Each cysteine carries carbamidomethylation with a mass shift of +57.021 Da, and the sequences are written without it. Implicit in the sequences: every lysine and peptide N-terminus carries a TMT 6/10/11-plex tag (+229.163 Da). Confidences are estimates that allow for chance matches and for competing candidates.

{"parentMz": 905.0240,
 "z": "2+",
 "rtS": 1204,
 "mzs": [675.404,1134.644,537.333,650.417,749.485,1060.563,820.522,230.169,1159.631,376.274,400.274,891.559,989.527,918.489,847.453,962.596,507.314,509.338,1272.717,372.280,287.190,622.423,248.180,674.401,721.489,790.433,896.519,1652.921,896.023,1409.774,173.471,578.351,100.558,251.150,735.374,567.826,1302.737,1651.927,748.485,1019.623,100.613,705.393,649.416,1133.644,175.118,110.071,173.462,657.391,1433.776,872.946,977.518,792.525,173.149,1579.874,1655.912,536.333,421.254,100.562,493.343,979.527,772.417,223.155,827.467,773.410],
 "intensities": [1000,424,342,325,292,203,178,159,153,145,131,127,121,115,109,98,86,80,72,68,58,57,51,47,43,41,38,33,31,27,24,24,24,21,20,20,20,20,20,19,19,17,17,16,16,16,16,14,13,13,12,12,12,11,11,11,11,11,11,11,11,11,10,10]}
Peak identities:
m/z 376.274: y1 +K
m/z 507.314: y2 +M
m/z 578.351: y3 +A
m/z 675.404: y4 +P
m/z 790.433: y5 +D
m/z 847.453: y6 +G
m/z 918.489: y7 +A
m/z 989.527: y8 +A
m/z 1060.563: y9 +A
m/z 1159.631: y10 +V
m/z 1272.717: y11 +L
m/z 1409.774: y12 +H
m/z 705.393: y12++
m/z 287.190: b1 +G
m/z 400.274: b2 +L
m/z 537.333: b3 +H
m/z 650.417: b4 +L
m/z 749.485: b5 +V
m/z 820.522: b6 +A
m/z 891.559: b7 +A
m/z 962.596: b8 +A
m/z 1019.623: b9 +G
m/z 1134.644: b10 +D
m/z 567.826: b10++
m/z 1302.737: b12 +PA
m/z 1433.776: b13 +M
m/z 657.391: y4-H2O
m/z 772.417: y5-H2O
m/z 773.410: y5-NH3
m/z 372.280: a2
m/z 509.338: a3
m/z 622.423: a4
m/z 721.489: a5
m/z 792.525: a6
m/z 896.023: parent-H2O++
m/z 896.519: parent-NH3++
m/z 223.155: int LH-CO
m/z 251.150: int LH
m/z 421.254: int HLVA
m/z 110.071: imm. H
m/z 230.169: intact tag
Top hit: GLHLVAAAGDPAMK
Match probability: 0.99
Runners-up: none in contention
Modified residues: only the fixed ones; Error: -2.7 ppm; Cleavages seen: 13 of 13; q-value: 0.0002; Neutral mass: 1808.033 Da; Residues the ladder does not order: none

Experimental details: This sample is of Thermochaetoides thermophila origin. Recorded for this sample: strain: CGMCC 3.17990; material: mycelium; medium: CCM medium; time: 3 days growth; temperature: 30, 50 and 55 °C mixed in one TMT set; fraction: 14. The peptides result from digestion with trypsin. Acquisition details: instrument Q Exactive Plus, fragmentation HCD.